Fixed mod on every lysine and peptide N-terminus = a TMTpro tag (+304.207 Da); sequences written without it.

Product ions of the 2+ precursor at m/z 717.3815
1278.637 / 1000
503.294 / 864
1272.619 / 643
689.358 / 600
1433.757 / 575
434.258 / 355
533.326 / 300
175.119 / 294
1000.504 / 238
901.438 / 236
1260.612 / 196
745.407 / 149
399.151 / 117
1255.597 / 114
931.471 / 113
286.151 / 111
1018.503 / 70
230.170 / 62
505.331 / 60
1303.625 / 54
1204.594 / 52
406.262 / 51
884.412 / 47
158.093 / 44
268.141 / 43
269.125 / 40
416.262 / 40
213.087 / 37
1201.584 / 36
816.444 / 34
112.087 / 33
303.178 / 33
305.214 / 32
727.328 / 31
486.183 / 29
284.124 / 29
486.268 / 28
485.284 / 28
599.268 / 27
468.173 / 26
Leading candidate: EVPDADSLQR
Probability correct: 0.99
Modified residues: only the fixed ones
Chemical formula: C54[13C]7H101N15[15N]2O22
Theoretical neutral mass: 1432.7483 Da
Matched intensity: 67%
Protein match: Xin actin-binding repeat-containing protein 2 (XIRP2, A4UGR9)
Neutral mass: 1432.748 Da
Order taken from the database: P3-D4
Fragment annotation:
| m/z | ion |
|---|---|
| 503.294 | y(4) |
| 689.358 | y(6) |
| 1433.757 | parent |
| 434.258 | b(1) |
| 533.326 | b(2) |
| 175.119 | y(1) |
| 1000.504 | y(9) |
| 901.438 | y(8) |
| 745.407 | b(4) |
| 399.151 | int(PDAD) |
| 931.471 | b(6) |
| 286.151 | y(2)-NH3 |
| 1018.503 | b(7) |
| 505.331 | a(2) |
| 406.262 | a(1) |
| 884.412 | y(8)-NH3 |
| 158.093 | y(1)-NH3 |
| 416.262 | y(3) |
| 213.087 | int(PD) |
| 816.444 | b(5) |
| 112.087 | imm(R-NH3) |
| 303.178 | y(2) |
| 305.214 | cleaved tag |
| 486.183 | int(PDADS) |
| 284.124 | int(PDA) |
| 486.268 | y(4)-NH3 |
| 485.284 | y(4)-H2O |
| 599.268 | int(PDADSL) |

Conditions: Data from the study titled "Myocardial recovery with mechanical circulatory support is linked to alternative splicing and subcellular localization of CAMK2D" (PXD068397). The sample under study is from Homo sapiens. Enzyme used for proteolysis: trypsin. Tandem mass spectra were obtained on Q Exactive HF-X. The software merged each recognised isotope cluster into one peak at charge 1.